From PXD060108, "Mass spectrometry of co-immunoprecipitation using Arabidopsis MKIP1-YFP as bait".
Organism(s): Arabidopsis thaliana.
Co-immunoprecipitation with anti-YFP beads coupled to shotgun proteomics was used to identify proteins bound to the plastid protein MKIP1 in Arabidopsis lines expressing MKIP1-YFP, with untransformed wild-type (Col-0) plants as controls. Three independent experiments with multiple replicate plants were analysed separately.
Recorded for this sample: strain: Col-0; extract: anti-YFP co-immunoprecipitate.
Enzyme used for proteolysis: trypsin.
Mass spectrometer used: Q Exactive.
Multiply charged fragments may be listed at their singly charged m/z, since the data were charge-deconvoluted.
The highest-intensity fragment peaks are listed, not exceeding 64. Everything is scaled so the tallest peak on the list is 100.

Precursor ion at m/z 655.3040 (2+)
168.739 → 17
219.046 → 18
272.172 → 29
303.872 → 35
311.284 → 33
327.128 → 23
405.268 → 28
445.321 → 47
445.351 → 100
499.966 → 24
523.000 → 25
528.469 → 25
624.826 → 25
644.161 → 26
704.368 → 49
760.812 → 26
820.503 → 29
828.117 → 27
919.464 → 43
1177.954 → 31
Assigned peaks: y6 (704.37); y8 (919.46); y2 (272.17)
Proposed peptide: ESSSSQFEGVPR (0.90)
Mods: none
Precursor mass error: -0.9 ppm
Intensity explained: 18%